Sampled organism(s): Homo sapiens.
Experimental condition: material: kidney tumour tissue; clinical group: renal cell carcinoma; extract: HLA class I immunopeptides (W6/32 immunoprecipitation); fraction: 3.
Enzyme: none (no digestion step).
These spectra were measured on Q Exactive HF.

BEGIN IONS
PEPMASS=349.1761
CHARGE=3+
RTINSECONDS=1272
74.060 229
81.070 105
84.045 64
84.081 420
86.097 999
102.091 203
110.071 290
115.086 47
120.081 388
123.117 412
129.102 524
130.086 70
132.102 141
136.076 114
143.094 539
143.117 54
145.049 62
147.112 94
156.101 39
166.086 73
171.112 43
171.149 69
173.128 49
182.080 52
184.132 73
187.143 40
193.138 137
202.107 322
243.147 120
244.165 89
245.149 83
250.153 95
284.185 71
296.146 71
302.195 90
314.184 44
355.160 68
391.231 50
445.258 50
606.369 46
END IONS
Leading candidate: M(+15.99)GVDVHFPK [secure]
Elemental formula: C47H72N12O13S | Theoretical neutral mass: 1044.5063 Da | Error: +0.2 ppm | Backbone bonds with an ion: 4 of 8 | Neutral mass: 1044.506 Da | Stretches of unproven order: M1-D4, V5-H6
Fragment matches:
129.102  y1-H2O
84.081  immonium K-NH3
120.081  immonium F
110.071  immonium H
74.060  y1²⁺
147.112  y1
244.165  y2
130.086  y1-NH3
355.160  b4-CH4SO
391.231  y3
314.184  y5²⁺